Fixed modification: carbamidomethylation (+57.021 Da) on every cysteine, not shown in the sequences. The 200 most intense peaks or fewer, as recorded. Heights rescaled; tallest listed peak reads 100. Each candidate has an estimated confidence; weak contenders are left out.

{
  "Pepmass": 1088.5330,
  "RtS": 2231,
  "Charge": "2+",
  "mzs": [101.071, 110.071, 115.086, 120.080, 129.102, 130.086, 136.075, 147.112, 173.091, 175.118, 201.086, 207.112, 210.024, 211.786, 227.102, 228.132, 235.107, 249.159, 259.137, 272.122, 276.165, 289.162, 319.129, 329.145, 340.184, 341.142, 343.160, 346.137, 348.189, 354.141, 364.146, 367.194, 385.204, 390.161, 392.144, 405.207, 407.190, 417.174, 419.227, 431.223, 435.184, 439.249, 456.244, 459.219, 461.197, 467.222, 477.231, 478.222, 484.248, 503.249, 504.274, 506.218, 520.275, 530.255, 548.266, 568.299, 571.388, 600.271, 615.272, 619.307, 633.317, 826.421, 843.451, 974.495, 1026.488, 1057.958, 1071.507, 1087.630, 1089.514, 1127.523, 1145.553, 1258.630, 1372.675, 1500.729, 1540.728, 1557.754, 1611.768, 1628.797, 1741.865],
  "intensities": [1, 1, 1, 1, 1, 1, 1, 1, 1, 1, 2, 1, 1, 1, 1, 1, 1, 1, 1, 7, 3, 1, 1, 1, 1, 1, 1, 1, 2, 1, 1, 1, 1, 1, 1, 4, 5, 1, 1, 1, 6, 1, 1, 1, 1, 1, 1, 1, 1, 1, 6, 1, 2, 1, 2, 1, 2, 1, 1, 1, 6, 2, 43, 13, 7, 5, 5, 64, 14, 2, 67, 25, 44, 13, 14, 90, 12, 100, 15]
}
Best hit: AEAYIAGQNLGNMPIEVETR (confidence 0.99)
PTMs: none | Formula: C93H150N26O32S | Calculated mass: 2175.0630 Da | Error: -5.3 ppm | Bonds covered: 16 of 19 | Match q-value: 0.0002 | Observed mass: 2175.051 Da | Stretches of unproven order: A1-E2, G11-N12, P14-I15
Assigned peaks: 101.071 = immonium Q, 136.075 = immonium Y, 173.091 = a2, 175.118 = y1, 201.086 = b2, 207.112 = internal-AY-CO, 228.132 = internal-NL, 235.107 = internal-AY, 259.137 = y2-NH3, 272.122 = b3, 276.165 = y2, 340.184 = internal-PIE, 346.137 = internal-EAY-H2O, 348.189 = internal-AYI, 364.146 = internal-EAY, 405.207 = y3, 407.190 = a4, 417.174 = b4-H2O, 419.227 = internal-AYIA, 435.184 = b4, 439.249 = internal-PIEV, 477.231 = internal-EAYI, 504.274 = y4, 520.275 = a5, 530.255 = b5-H2O, 548.266 = b5, 619.307 = b6, 633.317 = y5, 826.421 = y7-NH3, 843.451 = y7, 974.495 = y8, 1071.507 = b11-NH3, 1145.553 = y10, 1258.630 = y11, 1372.675 = y12, 1500.729 = y13, 1540.728 = y14-NH3, 1557.754 = y14, 1611.768 = y15-NH3, 1628.797 = y15, 1741.865 = y16

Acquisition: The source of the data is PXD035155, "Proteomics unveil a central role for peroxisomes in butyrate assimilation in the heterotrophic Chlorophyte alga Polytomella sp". The biological source of the sample is Polytomella sp. SAG 198.80. The sample: strain: SAG 198.80; material: cells; medium: HAP medium with acetate (1 gC/L); time: exponential growth phase. Protease for the digest: trypsin. The peptides were measured on Q Exactive HF.